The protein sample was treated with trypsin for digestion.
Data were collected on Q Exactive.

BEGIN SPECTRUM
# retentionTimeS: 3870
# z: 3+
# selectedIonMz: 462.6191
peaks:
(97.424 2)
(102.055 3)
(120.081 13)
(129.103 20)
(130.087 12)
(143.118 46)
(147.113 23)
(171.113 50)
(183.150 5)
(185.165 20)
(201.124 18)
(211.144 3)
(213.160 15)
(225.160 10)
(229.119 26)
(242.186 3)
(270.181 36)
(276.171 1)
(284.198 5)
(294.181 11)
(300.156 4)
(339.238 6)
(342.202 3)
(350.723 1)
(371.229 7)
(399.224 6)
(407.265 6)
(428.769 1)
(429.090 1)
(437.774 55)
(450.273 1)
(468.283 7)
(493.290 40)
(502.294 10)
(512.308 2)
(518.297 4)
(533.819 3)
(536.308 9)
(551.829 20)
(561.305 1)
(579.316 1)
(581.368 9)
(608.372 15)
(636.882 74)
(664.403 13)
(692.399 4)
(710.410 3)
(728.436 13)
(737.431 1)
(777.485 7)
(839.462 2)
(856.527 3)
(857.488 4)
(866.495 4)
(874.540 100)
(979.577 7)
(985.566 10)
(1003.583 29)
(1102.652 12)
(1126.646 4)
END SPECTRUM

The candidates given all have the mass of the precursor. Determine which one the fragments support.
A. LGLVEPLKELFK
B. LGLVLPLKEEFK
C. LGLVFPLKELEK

Option A, LGLVEPLKELFK. Number of matched b and y ions: 18 for A, 10 for B and 12 for C.

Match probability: 0.99
Peak assignments: 147.113 y1 | 294.181 y2 | 407.265 y3 | 536.308 y4 | 664.403 y5 | 777.485 y6 | 874.540 y7 | 437.774 y7²⁺ | 1003.583 y8 | 502.294 y8²⁺ | 1102.652 y9 | 551.829 y9²⁺ | 608.372 y10²⁺ | 636.882 y11²⁺ | 171.113 b2 | 284.198 b3 | 512.308 b5 | 979.577 b9 | 129.103 y1-H2O | 130.087 y1-NH3 | 276.171 y2-H2O | 518.297 y4-H2O | 856.527 y7-H2O | 428.769 y7-H2O²⁺ | 985.566 y8-H2O | 493.290 y8-H2O²⁺ | 143.118 a2 | 183.150 internal PL-CO | 185.165 internal LV-CO | 201.124 internal VE-CO | 211.144 internal PL | 213.160 internal LV | 229.119 internal VE | 242.186 internal LK | 270.181 internal GLV | 339.238 internal PLK | 342.202 internal LVE | 371.229 internal LKE | 399.224 internal GLVE | 468.283 internal EPLK | 581.368 internal PLKEL | 728.436 internal PLKELF | 102.055 imm E | 120.081 imm F